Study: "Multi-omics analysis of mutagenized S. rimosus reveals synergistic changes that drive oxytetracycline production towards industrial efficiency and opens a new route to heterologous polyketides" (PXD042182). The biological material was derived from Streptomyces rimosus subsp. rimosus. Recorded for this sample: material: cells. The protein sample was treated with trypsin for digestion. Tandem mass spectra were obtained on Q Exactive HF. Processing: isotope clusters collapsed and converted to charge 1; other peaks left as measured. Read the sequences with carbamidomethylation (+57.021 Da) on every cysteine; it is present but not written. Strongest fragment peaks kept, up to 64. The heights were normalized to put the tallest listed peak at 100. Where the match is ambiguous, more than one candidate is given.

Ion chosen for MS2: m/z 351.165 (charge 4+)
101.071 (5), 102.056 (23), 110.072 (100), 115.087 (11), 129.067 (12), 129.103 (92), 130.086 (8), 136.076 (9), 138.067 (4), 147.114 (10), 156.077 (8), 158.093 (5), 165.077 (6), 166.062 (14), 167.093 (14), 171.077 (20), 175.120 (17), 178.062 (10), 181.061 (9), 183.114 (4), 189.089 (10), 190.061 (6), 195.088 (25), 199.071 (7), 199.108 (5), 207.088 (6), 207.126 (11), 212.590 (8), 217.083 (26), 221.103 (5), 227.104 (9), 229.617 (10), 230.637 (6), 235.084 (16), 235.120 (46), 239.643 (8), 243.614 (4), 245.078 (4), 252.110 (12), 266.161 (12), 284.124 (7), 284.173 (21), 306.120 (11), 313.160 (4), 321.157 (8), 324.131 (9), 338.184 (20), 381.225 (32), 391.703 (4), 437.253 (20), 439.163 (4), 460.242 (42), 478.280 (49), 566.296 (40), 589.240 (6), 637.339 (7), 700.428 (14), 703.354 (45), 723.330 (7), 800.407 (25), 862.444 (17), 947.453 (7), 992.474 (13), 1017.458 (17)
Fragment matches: 102.06 is imm E, 110.07 is imm H, 129.10 is y1-18, 130.09 is y1-17, 147.11 is y1, 189.09 is a2, 199.07 is b2-18, 217.08 is b2, 239.64 is y4(2+), 266.16 is y2-18, 284.12 is int PEG, 284.17 is y2, 306.12 is int EGH-18, 324.13 is int EGH, 381.23 is y3, 439.16 is int DEGH, 478.28 is y4, 862.44 is y8
Match: TDEGHPEGTPPHK
Confidence: 0.99
Chemical formula: C59H88N18O22
Monoisotopic mass: 1400.6321 Da
Cleavages seen: 6 of 12
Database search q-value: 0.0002
Source protein: Acyl-CoA dehydrogenase (mmgC6, A0ABY3YV87)
Residues: 177-189
Observed mass: 1400.631 Da
Residues the ladder does not order: T1-D2, E3-H5, P6-T9